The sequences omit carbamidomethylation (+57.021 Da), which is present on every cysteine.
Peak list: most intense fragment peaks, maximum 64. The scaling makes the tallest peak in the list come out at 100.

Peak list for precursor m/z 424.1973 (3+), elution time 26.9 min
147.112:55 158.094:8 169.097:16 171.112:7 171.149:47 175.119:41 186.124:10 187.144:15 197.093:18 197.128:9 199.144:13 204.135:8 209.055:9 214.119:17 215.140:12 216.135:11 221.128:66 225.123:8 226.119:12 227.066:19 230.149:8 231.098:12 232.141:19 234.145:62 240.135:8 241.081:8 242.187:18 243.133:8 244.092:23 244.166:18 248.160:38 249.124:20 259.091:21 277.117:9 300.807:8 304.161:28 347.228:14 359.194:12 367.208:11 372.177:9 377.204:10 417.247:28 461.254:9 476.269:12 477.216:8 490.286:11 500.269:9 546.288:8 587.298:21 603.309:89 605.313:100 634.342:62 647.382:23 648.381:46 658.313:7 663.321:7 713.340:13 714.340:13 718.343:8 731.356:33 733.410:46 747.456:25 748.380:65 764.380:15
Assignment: TFEETADKDSK
Reliability: 99%
Modified residues: none
Elemental formula: C53H83N13O23
Precursor mass error: -1.9 ppm
Bonds covered: 4 of 10
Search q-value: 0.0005
Source protein: Bile acid-CoA:amino acid N-acyltransferase (Baat, Q63276)
Position in protein: 298-308
Protein's organism: Rattus norvegicus
Order not shown by the fragments: T1-F2, T5-D9
Fragment ions:
* 147.112 = y1
* 216.135 = y2-H2O
* 221.128 = a2
* 234.145 = y2
* 249.124 = b2
* 764.380 = y7

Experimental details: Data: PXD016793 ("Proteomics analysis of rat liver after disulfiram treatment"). Species sampled: Rattus norvegicus. Conditions of this sample: strain: Sprague-Dawley; material: liver; treatment: none (standard diet alone); dose: 0 mg/kg body weight; medium: standard diet; time: 12 weeks. Digestion enzyme: trypsin. Acquired on Q Exactive with HCD.